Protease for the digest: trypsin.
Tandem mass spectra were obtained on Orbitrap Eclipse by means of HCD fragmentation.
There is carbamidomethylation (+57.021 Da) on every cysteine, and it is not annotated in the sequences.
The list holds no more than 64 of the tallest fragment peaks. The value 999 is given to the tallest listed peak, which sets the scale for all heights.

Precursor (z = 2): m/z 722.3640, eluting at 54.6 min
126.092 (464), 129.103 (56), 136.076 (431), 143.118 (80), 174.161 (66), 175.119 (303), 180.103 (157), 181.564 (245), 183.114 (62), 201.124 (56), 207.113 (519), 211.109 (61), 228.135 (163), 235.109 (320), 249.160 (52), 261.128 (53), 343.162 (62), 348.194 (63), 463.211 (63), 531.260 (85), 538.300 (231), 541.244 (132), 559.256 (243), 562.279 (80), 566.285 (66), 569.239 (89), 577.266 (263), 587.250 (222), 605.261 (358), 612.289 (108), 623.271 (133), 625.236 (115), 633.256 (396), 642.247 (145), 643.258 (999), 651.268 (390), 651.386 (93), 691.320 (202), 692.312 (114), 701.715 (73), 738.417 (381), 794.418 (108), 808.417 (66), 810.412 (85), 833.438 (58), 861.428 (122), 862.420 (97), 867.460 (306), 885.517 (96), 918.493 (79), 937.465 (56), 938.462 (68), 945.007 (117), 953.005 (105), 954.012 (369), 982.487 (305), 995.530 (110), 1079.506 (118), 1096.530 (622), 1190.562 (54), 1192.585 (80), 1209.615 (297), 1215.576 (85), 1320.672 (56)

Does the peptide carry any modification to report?
No, there is none to report.

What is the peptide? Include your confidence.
{"AYLNDESLSYIR": "firm"}

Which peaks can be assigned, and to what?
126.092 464 ?
129.103 56 ?
136.076 431 immonium Y
143.118 80 ?
174.161 66 ?
175.119 303 y1
180.103 157 ?
181.564 245 ?
183.114 62 ?
201.124 56 ?
207.113 519 a2
211.109 61 ?
228.135 163 ?
235.109 320 b2
249.160 52 ?
261.128 53 ?
343.162 62 internal-LND
348.194 63 b3
463.211 63 ?
531.260 85 ?
538.300 231 y4
541.244 132 ?
559.256 243 b5-H2O
562.279 80 ?
566.285 66 ?
569.239 89 ?
577.266 263 b5
587.250 222 ?
605.261 358 ?
612.289 108 ?
623.271 133 ?
625.236 115 ?
633.256 396 ?
642.247 145 ?
643.258 999 ?
651.268 390 ?
651.386 93 y5
691.320 202 ?
692.312 114 ?
701.715 73 ?
738.417 381 y6
794.418 108 ?
808.417 66 ?
810.412 85 ?
833.438 58 ?
861.428 122 ?
862.420 97 ?
867.460 306 y7
885.517 96 ?
918.493 79 ?
937.465 56 ?
938.462 68 ?
945.007 117 ?
953.005 105 ?
954.012 369 ?
982.487 305 y8
995.530 110 ?
1079.506 118 y9-NH3
1096.530 622 y9
1190.562 54 ?
1192.585 80 y10-NH3
1209.615 297 y10
1215.576 85 ?
1320.672 56 ?